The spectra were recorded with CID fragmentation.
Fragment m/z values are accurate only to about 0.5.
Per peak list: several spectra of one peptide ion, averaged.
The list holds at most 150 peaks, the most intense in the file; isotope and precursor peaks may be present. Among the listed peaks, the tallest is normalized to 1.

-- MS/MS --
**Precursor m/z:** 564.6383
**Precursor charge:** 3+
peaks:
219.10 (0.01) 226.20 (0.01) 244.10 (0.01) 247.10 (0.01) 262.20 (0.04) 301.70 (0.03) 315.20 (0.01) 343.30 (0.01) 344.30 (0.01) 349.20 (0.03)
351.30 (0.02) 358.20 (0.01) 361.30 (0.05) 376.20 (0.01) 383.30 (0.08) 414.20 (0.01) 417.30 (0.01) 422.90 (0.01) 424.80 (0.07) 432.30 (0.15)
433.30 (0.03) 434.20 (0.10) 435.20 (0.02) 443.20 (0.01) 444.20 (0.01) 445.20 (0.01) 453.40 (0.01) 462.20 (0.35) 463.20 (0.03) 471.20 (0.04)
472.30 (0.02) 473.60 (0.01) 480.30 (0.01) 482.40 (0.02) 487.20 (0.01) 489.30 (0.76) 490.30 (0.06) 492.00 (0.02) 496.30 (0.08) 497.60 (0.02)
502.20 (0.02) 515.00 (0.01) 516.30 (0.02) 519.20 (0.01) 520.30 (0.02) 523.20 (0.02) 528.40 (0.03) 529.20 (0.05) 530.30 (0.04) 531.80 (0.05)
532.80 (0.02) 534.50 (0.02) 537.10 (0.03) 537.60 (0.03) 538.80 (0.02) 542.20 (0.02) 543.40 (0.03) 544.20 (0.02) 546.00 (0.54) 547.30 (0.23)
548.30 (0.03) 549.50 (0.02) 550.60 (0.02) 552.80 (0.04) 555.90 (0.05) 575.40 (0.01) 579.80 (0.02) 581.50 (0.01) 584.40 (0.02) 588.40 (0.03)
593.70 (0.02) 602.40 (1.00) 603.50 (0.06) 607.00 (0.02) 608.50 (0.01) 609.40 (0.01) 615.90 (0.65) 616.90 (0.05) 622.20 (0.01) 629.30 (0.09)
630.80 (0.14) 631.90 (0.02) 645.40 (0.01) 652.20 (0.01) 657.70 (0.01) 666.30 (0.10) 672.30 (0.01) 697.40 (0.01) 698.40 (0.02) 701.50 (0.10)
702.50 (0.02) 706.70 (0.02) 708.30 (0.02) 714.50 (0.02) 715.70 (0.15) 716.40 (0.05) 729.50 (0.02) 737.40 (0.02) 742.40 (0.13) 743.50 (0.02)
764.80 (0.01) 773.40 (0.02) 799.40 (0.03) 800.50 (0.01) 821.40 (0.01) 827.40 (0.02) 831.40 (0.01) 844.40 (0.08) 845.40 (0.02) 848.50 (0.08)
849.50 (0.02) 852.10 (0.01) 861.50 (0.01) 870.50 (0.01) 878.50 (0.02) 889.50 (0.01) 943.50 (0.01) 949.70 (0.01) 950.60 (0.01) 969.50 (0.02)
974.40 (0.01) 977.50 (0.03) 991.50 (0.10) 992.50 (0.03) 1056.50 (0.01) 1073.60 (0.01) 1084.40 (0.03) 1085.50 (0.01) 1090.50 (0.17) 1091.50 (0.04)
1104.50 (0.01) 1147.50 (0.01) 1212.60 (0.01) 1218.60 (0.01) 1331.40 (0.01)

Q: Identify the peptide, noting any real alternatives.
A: FSNIPGVEFVIGAVDK
Match probability: 99%

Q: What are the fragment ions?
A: 602.40 y6 | 489.30 y5 | 615.90 y12 2+ | 546.00 b10 2+ | 462.20 b4 | 1090.50 b10 | 432.30 y4 | 715.70 b14 2+ | 630.80 b12 2+ | 434.20 a4 | 701.50 y7 | 991.50 b9 | 666.30 b13 2+ | 844.40 b8 | 496.30 b9 2+ | 848.50 y8 | 424.80 y8 2+ | 490.30 y5 M+1 | 603.50 y6 M+1 | 361.30 y3 | 1091.50 b10 M+1 | 262.20 y2 | 471.20 y5-H2O | 463.20 b4 M+1 | 977.50 y9 | 301.70 y6 2+ | 349.20 b3 | 433.30 y4 M+1 | 992.50 b9 M+1 | 702.50 y7 M+1 | 351.30 y7 2+ | 849.50 y8 M+1 | 845.40 b8 M+1

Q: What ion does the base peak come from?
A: mz=602.40; ion=y6; description=the last 6 residues (IGAVDK), charge 1+

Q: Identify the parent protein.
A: Putative uracil phosphoribosyltransferase urg2 (urg2, Q9US43), residues 165 to 180.

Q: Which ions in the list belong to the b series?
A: b3, b4, b8, b9, b10, b12, b13 and b14.